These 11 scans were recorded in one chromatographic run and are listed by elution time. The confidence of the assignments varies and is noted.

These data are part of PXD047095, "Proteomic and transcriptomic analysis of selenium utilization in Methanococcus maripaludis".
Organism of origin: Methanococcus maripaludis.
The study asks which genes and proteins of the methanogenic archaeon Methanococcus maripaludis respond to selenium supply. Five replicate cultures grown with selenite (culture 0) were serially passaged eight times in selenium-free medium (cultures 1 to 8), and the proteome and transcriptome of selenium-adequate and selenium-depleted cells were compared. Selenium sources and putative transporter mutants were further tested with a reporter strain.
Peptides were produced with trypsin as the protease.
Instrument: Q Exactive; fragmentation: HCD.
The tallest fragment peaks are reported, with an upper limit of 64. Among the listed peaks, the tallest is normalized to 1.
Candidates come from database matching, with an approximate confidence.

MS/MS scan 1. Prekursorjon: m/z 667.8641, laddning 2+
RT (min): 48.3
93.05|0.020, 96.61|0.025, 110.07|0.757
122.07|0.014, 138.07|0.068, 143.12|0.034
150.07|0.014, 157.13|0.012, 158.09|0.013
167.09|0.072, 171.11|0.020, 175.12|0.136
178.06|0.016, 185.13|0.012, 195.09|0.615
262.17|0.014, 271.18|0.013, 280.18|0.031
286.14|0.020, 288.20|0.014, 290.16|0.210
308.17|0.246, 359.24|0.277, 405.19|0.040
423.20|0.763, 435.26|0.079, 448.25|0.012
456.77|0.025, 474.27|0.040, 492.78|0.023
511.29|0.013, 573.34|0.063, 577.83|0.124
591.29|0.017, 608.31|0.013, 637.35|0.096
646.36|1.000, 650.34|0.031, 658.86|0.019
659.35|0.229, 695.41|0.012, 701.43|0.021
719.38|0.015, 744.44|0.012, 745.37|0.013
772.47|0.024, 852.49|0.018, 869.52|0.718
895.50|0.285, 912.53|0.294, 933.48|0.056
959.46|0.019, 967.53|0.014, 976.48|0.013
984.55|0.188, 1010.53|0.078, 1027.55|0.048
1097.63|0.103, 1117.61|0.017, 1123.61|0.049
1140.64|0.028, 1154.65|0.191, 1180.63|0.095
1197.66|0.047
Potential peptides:
* HGIDPAK[+43.0058]VDAIR (confidence 0.90)
Annotation:
110.07: H immonium
143.12: int GI-CO
157.13: int AI-CO
158.09: y1-NH3
167.09: a2
171.11: int GI
175.12: y1
185.13: int AI
195.09: b2
271.18: y2-NH3
280.18: a3
286.14: int GID
288.20: y2
290.16: b3-H2O
308.17: b3
359.24: y3
405.19: b4-H2O
423.20: b4
448.25: y8-NH3^2+
456.77: y8^2+
474.27: y4
573.34: y5
591.29: b6
658.86: prec-H2O^2+
659.35: prec-NH3^2+
744.44: y6
745.37: b7-NH3
895.50: y8-NH3
912.53: y8
959.46: b9-NH3
976.48: b9
1010.53: y9-NH3
1027.55: y9
1123.61: y10-NH3
1140.64: y10
1180.63: y11-NH3
1197.66: y11

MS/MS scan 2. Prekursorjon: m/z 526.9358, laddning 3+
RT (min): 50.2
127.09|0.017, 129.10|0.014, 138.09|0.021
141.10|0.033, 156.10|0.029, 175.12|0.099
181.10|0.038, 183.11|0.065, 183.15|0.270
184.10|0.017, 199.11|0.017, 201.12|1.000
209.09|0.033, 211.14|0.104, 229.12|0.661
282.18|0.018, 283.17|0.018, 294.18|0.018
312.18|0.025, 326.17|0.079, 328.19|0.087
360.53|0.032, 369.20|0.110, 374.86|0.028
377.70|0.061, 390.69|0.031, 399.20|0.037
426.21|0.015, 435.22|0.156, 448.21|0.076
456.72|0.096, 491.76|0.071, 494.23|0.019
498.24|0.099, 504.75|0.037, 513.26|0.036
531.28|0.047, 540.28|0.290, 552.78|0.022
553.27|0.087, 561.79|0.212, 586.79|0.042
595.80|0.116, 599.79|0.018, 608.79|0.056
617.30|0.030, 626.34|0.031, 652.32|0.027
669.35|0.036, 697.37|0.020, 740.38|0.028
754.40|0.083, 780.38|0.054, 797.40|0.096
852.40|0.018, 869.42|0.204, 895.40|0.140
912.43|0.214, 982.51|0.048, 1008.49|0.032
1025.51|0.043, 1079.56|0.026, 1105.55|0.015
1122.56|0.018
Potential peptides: unidentified

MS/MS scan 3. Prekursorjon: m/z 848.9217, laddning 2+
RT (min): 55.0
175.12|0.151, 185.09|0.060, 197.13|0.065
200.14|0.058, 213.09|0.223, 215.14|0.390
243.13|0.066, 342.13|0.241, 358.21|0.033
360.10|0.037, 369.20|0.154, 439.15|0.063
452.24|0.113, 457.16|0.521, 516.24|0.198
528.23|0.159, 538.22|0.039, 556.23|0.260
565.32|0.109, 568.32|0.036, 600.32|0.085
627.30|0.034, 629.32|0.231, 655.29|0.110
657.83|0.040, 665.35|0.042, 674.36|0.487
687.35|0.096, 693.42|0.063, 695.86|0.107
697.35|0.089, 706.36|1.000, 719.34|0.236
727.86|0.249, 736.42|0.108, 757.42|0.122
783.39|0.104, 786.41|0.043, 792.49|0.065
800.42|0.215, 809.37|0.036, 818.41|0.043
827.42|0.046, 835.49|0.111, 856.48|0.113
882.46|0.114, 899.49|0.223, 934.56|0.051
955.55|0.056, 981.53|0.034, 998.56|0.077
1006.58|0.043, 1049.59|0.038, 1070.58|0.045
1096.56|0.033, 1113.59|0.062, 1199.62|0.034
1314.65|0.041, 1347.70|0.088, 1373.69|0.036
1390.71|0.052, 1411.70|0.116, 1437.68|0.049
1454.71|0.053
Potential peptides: no confident match

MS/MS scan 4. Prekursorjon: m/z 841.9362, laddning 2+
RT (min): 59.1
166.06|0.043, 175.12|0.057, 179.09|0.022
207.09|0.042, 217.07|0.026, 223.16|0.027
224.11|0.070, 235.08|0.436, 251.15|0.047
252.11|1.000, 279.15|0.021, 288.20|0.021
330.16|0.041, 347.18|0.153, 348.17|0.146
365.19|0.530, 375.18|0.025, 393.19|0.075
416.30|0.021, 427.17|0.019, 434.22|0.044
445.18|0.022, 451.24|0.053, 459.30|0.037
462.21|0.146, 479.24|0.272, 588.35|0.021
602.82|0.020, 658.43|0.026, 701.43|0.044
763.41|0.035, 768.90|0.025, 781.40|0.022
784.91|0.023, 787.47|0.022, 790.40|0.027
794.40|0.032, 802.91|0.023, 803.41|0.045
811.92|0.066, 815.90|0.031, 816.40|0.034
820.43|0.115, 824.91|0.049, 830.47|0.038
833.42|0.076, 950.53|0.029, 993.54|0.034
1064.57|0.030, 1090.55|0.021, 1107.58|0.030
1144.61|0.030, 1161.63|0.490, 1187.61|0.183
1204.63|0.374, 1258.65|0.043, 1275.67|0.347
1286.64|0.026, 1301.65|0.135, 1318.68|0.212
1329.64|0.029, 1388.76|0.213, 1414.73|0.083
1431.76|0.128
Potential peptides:
* NHLNPNYELEK[+43.0058]LR (confidence 0.85)
Annotation:
175.12: y1
223.16: int HL-CO
224.11: a2
235.08: b2-NH3
251.15: int HL
252.11: b2
288.20: y2
347.18: b3-H2O
348.17: b3-NH3
365.19: b3
451.24: a4
459.30: y3
462.21: b4-NH3
479.24: b4
588.35: y4
602.82: y9^2+
701.43: y5
784.91: y12^2+
830.47: y6
833.42: prec-NH3^2+
993.54: y7
1090.55: y8-NH3
1107.58: y8
1187.61: y9-NH3
1204.63: y9
1301.65: y10-NH3
1318.68: y10
1414.73: y11-NH3
1431.76: y11

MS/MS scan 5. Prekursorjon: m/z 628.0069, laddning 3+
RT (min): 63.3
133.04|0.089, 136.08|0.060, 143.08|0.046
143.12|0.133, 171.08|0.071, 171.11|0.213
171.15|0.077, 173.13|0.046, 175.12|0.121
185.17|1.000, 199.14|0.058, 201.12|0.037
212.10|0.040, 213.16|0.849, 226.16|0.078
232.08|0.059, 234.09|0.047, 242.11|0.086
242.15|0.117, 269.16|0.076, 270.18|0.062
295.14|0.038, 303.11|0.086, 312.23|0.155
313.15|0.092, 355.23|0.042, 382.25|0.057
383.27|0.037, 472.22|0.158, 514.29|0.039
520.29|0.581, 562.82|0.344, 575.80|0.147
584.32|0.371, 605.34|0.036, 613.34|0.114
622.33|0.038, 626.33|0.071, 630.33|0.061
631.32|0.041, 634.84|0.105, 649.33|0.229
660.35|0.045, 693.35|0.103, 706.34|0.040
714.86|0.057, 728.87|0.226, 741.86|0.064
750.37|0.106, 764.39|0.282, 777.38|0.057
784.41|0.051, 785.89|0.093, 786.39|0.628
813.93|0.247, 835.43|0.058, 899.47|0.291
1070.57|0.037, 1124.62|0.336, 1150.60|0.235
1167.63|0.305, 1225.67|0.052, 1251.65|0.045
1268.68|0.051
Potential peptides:
* IVVAAC[+57.0215]TPK[+43.0058]IHEPTFR (confidence 0.90)
Annotation:
133.04: C(cam) immonium
143.08: int AA
143.12: int VA-CO
171.11: int VA
171.15: int VV-CO
175.12: y1
185.17: a2
199.14: int VV
213.16: b2
232.08: int AC[+57.0215]
242.15: int VAA
269.16: int PK[+43.0058]
270.18: int VVA
303.11: int AAC[+57.0215]
312.23: b3
382.25: int PK[+43.0058]I
383.27: b4
520.29: y4
575.80: y9-NH3^2+
584.32: y9^2+
622.33: prec-NH3^3+
626.33: y10-NH3^2+
631.32: y5-H2O
634.84: y10^2+
649.33: y5
706.34: y11-NH3^2+
714.86: y11^2+
741.86: y12-NH3^2+
750.37: y12^2+
777.38: y13-NH3^2+
785.89: y13^2+
786.39: y6
835.43: y14^2+
899.47: y7
1070.57: y8
1150.60: y9-NH3
1167.63: y9
1251.65: y10-NH3
1268.68: y10

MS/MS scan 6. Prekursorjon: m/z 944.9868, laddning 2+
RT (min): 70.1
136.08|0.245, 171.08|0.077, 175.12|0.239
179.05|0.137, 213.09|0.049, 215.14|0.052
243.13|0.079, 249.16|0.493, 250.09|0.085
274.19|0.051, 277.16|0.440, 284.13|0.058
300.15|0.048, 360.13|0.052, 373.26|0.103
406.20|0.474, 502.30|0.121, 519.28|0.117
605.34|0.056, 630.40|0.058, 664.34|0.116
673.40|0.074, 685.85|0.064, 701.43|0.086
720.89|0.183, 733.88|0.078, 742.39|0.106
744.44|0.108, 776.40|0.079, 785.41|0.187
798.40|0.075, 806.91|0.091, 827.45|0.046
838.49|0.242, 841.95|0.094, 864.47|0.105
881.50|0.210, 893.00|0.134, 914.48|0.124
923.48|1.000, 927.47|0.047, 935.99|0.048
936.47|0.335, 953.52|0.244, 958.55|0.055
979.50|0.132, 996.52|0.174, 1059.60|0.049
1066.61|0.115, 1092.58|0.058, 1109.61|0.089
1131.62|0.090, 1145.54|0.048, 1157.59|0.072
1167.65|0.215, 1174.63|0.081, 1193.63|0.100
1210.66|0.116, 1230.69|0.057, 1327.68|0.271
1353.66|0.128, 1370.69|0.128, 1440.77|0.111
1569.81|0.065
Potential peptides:
* YLELC[+57.0215]TIDHAK[+43.0058]EVVR (confidence 0.90)
Annotation:
136.08: Y immonium
175.12: y1
215.14: int TI
243.13: int LE
249.16: a2
274.19: y2
277.16: b2
373.26: y3
406.20: b3
502.30: y4
519.28: b4
673.40: y5
685.85: y11^2+
733.88: y12-NH3^2+
742.39: y12^2+
744.44: y6
798.40: y13-NH3^2+
806.91: y13^2+
864.47: y7-NH3
881.50: y7
935.99: prec-H2O^2+
936.47: prec-NH3^2+
979.50: y8-NH3
996.52: y8
1092.58: y9-NH3
1109.61: y9
1145.54: b9
1193.63: y10-NH3
1210.66: y10
1353.66: y11-NH3
1370.69: y11

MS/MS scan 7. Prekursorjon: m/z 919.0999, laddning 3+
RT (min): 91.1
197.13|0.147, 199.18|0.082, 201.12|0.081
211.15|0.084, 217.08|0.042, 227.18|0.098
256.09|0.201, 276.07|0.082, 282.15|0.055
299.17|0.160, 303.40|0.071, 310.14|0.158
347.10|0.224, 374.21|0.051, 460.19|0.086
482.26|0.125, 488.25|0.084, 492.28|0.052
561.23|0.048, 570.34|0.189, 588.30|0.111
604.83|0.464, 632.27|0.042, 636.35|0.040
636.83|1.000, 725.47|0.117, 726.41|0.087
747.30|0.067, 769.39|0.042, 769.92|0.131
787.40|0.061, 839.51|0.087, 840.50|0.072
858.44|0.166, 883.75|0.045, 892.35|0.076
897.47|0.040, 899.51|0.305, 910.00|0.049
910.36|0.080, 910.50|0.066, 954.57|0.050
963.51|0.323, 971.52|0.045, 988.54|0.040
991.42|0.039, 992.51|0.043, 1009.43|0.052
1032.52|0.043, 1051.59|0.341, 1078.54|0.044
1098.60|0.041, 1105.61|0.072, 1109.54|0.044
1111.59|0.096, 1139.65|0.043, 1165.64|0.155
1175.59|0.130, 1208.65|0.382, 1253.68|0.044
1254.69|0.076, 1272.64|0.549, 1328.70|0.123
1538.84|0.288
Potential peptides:
* DC[+57.0215]ALTADYVDTGSIPPDPIM[+15.9949]FQGVR isolated at M+1 (confidence 0.99)
Annotation:
276.07: b2
310.14: int PPD
347.10: b3
460.19: b4
482.26: y8^2+
561.23: b5
588.30: y10^2+
604.83: y11-CH4SO^2+
632.27: b6
636.83: y11^2+
747.30: b7
892.35: b8-H2O
899.51: y8-CH4SO
910.36: b8
963.51: y8
991.42: b9-H2O
1009.43: b9
1078.54: y9
1111.59: y10-CH4SO
1175.59: y10
1208.65: y11-CH4SO
1272.64: y11

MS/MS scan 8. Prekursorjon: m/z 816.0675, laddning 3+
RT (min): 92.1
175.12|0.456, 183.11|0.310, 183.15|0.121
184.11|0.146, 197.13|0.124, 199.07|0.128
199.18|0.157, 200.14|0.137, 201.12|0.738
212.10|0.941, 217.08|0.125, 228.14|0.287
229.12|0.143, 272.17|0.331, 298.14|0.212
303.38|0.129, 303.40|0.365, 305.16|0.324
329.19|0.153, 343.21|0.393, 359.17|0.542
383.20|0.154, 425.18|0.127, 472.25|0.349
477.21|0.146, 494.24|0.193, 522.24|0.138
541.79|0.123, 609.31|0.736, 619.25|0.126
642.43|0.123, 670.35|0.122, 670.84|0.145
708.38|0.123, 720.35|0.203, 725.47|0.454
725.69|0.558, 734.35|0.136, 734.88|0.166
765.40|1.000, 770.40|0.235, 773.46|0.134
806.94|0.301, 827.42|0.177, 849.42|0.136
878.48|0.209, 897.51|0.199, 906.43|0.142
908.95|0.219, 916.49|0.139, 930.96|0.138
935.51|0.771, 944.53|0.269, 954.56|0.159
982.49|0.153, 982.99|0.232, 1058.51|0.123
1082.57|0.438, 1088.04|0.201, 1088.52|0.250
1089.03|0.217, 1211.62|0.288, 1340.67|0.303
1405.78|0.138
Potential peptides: unknown

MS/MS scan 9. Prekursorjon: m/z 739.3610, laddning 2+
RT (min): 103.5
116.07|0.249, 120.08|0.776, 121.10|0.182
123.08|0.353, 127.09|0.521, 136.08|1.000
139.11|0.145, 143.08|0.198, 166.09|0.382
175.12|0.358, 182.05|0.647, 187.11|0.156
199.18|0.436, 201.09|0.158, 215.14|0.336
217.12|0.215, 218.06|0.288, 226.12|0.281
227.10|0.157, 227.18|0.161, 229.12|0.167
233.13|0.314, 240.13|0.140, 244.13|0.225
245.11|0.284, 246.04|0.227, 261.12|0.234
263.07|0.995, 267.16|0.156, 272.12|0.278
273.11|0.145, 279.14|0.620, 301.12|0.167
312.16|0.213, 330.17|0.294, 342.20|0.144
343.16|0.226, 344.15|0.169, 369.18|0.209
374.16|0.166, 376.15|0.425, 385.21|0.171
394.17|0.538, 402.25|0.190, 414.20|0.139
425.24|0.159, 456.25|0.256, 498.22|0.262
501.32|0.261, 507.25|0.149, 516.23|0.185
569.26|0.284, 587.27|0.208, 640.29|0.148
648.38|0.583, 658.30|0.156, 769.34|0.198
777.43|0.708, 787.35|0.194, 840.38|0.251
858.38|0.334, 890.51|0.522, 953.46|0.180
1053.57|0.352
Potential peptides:
* AATE[+14.0157]EAAEALIDM[+15.9949]L (confidence 0.85)
* AATEE[+14.0157]AAEALIDM[+15.9949]L (confidence 0.05)
Annotation, assuming the first:
143.08: b2
215.14: y2-CH4SO
226.12: b3-H2O
244.13: b3
272.12: int EAA
279.14: y2
330.17: y3-CH4SO
342.20: int LID
343.16: int AAEA
344.15: int E[+14.0157]EA
369.18: b4-H2O
374.16: int TE[+14.0157]E
376.15: y3-H2O
385.21: int AEAL
394.17: y3
498.22: b5-H2O
507.25: y4
516.23: b5
569.26: b6-H2O
587.27: b6
640.29: b7-H2O
658.30: b7
769.34: b8-H2O
787.35: b8
840.38: b9-H2O
858.38: b9
953.46: b10-H2O

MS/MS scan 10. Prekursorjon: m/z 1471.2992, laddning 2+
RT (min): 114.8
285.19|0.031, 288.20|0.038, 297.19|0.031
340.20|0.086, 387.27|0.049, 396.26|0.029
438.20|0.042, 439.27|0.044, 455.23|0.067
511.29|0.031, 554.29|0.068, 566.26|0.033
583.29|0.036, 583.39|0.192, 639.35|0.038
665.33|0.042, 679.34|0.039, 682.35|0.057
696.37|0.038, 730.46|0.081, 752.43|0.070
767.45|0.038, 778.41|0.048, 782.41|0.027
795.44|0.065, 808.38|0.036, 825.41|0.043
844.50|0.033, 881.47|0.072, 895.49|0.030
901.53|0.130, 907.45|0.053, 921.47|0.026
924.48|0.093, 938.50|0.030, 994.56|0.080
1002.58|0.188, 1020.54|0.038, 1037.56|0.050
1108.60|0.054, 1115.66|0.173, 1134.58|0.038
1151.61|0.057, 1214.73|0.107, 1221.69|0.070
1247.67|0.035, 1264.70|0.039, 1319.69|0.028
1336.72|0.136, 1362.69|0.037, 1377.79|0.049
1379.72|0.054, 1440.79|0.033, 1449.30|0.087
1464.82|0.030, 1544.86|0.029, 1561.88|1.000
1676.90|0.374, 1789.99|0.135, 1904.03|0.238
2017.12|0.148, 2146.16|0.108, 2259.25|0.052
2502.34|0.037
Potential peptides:
* VPAK[+43.0058]DQLELDIDPSYVITGNFPVVIR (confidence 0.85)
Annotation:
288.20: y2
340.20: int PAK[+43.0058]
387.27: y3
439.27: b4
455.23: int PAK[+43.0058]D
554.29: b5
583.29: int PAK[+43.0058]DQ
583.39: y5
665.33: b6-NH3
682.35: b6
696.37: int PAK[+43.0058]DQL
730.46: y6
767.45: a7
778.41: b7-NH3
795.44: b7
844.50: y7
895.49: y16^2+
901.53: y8
907.45: b8-NH3
924.48: b8
1002.58: y9
1020.54: b9-NH3
1037.56: b9
1115.66: y10
1134.58: b10-H2O
1214.73: y11
1247.67: b11-H2O
1362.69: b12-H2O
1377.79: y12
1464.82: y13
1544.86: y14-NH3
1561.88: y14
1676.90: y15
1789.99: y16

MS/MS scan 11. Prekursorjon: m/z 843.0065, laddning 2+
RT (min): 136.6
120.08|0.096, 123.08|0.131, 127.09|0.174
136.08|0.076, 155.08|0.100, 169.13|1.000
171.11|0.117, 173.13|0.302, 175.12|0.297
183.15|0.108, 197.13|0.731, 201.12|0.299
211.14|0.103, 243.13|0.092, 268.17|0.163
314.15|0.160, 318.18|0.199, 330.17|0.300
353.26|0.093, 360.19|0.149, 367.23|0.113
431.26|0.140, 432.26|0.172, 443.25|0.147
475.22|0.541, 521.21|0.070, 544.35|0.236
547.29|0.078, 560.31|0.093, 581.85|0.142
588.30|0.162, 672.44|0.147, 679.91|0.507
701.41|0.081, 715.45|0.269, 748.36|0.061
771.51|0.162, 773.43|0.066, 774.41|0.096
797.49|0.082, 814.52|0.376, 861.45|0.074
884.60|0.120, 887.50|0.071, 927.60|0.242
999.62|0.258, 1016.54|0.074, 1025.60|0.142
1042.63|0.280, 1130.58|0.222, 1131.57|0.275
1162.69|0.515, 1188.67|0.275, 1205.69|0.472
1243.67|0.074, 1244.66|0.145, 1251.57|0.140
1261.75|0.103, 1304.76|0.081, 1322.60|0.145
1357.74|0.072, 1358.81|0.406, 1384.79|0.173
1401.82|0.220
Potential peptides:
* LGIPVYDIVKLIE[+57.0215]R (confidence 0.40)
* LGIPVYDIVK[+57.0215]LIER (confidence 0.35)
Annotation, assuming the first:
136.08: Y immonium
171.11: b2
175.12: y1
268.17: int GIP
360.19: int PVY
367.23: int GIPV
475.22: int PVYD
588.30: int PVYDI
701.41: y11^2+
715.45: y5
797.49: y6-NH3
814.52: y6
927.60: y7
1025.60: y8-NH3
1042.63: y8
1188.67: y9-NH3
1205.69: y9
1304.76: y10
1384.79: y11-NH3
1401.82: y11